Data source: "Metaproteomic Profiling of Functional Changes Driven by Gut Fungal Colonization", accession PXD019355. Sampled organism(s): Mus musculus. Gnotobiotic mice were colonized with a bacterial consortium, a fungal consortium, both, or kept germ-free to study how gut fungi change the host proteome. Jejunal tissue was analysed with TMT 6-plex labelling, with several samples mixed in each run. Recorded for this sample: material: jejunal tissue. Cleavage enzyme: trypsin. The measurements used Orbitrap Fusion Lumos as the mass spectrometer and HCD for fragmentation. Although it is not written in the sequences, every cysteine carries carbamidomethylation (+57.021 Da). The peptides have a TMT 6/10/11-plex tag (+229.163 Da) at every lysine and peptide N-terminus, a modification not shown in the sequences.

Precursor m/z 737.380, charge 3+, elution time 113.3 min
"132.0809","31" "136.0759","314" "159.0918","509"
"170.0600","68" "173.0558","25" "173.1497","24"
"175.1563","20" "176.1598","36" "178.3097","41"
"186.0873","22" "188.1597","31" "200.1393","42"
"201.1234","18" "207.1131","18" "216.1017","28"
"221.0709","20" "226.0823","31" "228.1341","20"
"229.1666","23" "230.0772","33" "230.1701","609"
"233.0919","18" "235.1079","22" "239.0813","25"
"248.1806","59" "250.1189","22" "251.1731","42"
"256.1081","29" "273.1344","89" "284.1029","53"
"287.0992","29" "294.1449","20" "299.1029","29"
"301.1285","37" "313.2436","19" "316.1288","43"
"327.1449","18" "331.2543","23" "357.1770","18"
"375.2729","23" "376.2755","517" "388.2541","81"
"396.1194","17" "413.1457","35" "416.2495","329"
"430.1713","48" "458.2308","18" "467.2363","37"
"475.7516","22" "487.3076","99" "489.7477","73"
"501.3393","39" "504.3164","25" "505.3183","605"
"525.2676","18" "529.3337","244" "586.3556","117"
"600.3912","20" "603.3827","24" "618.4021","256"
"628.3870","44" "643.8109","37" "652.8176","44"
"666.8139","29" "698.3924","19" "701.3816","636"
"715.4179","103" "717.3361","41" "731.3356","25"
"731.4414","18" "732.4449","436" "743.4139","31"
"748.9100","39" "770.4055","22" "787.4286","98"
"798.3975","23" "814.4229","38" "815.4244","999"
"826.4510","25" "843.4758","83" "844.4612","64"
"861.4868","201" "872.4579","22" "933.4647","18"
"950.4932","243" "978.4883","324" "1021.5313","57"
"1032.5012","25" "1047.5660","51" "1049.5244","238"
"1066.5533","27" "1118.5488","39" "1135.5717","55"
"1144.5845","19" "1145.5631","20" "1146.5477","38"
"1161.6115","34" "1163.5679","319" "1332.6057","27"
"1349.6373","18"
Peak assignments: imm. Y (136.0759), imm. W (159.0918), int. GD (173.0558), int. AN (186.0873), int. NL-CO (200.1393), int. YA-CO (207.1131), int. NL (228.1341), int. DN (230.0772), tag ion (230.1701), int. YA (235.1079), int. NW-CO (273.1344), int. GDN (287.0992), int. NW (301.1285), int. WE (316.1288), int. ENL (357.1770), y1 (376.2755), a1 (388.2541), b1 (416.2495), int. NWE (430.1713), y2-H2O (487.3076), a2 (501.3393), y2 (505.3183), b2 (529.3337), b3 (586.3556), y3-H2O (600.3912), y3 (618.4021), b4 (701.3816), y4-NH3 (715.4179), y4 (732.4449), a5 (787.4286), b5-NH3 (798.3975), b5 (815.4244), y5-H2O (843.4758), y5-NH3 (844.4612), y5 (861.4868), a6 (950.4932), b6 (978.4883), a7 (1021.5313), b7-NH3 (1032.5012), y6 (1047.5660), b7 (1049.5244), a8 (1135.5717), y7-NH3 (1144.5845), b8-H2O (1145.5631), b8-NH3 (1146.5477), y7 (1161.6115), b8 (1163.5679), b9 (1349.6373)
Potential peptides: {"WLGDNYANWENLEK": "99%"}
Formula: C96[13C]8H150N22[15N]2O29; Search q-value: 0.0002; Taxon: Mus musculus; Termini: one end was not made by the enzyme